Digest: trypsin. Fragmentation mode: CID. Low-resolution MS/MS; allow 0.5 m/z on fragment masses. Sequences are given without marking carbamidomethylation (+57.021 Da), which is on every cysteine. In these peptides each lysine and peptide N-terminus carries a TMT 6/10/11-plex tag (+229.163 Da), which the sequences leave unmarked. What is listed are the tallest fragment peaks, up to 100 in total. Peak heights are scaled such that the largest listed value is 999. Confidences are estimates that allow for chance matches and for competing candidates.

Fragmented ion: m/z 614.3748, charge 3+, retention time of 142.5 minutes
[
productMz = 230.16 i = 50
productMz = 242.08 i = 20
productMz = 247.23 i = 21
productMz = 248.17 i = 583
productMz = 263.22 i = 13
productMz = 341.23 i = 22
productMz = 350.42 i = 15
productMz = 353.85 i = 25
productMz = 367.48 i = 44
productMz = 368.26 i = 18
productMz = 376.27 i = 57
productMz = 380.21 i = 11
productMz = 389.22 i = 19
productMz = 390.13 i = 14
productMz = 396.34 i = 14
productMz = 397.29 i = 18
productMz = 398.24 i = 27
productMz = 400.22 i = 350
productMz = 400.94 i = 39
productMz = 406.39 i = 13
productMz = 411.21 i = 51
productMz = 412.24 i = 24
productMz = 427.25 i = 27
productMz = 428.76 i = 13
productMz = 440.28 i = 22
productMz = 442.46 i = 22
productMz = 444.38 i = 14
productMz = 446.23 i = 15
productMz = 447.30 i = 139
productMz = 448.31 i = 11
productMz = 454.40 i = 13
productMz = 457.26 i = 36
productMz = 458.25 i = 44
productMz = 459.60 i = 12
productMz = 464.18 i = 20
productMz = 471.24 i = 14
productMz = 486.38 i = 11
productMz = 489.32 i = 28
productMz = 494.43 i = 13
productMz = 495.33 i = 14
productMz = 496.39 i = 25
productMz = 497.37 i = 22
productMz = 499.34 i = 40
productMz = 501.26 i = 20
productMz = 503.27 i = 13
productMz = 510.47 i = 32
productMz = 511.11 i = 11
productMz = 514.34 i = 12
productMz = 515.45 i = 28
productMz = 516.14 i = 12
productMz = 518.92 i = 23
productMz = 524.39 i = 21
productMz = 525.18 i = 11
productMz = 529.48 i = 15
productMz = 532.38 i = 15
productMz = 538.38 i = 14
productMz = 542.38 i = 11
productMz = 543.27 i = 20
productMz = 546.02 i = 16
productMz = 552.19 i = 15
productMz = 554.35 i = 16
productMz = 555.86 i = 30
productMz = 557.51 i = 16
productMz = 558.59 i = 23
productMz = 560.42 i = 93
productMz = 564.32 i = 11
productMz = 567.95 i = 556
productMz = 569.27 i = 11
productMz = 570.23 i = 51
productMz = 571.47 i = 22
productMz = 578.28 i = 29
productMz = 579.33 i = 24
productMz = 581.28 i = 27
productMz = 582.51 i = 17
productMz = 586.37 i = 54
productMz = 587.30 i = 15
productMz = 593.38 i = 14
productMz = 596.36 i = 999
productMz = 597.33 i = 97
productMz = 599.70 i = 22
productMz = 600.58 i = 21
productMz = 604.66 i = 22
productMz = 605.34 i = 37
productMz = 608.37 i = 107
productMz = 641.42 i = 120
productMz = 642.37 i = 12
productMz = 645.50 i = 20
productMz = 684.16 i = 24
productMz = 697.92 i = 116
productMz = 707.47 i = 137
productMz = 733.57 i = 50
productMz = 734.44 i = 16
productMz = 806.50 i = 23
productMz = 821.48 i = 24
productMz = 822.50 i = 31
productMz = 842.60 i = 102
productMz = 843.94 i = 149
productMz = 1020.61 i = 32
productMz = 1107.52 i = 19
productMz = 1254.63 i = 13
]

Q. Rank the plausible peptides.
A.
  KFSPTDFLAK - 99%

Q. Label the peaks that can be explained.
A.
* 567.95 = b6++
* 447.30 = y2+
* 707.47 = y4+
* 641.42 = b7++
* 697.92 = b8++
* 608.37 = prec-H2O+++
* 560.42 = y3+
* 376.27 = y1+
* 733.57 = b9++
* 510.47 = b5++
* 1020.61 = y7+
* 822.50 = y5+
* 821.48 = b3+
* 448.31 = y2+ iso1

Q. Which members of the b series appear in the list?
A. b3, b5, b6, b7, b8 and b9.

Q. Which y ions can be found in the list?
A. y1, y2, y3, y4, y5 and y7.